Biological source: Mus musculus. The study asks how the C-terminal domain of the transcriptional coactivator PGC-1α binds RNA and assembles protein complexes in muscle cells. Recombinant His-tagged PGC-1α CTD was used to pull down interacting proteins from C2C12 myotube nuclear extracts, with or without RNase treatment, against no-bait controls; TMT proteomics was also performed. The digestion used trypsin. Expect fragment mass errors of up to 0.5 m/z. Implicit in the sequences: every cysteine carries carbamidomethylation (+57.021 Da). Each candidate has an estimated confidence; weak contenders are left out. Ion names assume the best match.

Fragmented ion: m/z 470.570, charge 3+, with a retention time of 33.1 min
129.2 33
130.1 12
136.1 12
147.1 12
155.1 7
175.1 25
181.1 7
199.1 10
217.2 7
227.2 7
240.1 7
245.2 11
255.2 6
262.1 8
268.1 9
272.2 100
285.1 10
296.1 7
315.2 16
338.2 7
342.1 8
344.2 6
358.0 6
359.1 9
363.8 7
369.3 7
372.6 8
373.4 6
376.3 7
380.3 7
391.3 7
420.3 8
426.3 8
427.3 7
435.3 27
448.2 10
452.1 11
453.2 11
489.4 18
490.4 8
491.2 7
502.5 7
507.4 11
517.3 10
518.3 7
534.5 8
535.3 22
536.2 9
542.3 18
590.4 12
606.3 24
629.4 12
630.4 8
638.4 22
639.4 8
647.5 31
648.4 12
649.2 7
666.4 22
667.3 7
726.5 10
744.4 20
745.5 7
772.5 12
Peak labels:
y1	175.1
y2	262.1
y3	376.3
y4	489.4
y5	590.4
y6	647.5
y7	744.4
b2	285.1
b3	448.2
b4	535.3
b5	666.4
y6-H2O	629.4
b4-H2O	517.3
a3	420.3
y4++ or y2-NH3	245.2
b2-NH3 or b4++	268.1
imm(Y)	136.1
y4 iso1	490.4
b4 iso1	536.2
b5 iso1	667.3
y7 iso1	745.5
Ranking:
1) QRYSMPGTLNSR	0.99
Modifications: none | Cleavages seen: 10 of 11 | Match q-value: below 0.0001 | Protein match: PDZ and LIM domain protein 2 (Pdlim2, Q8R1G6) | Measured neutral mass: 1408.688 Da | Order not fixed by the main ion series: Q1-R2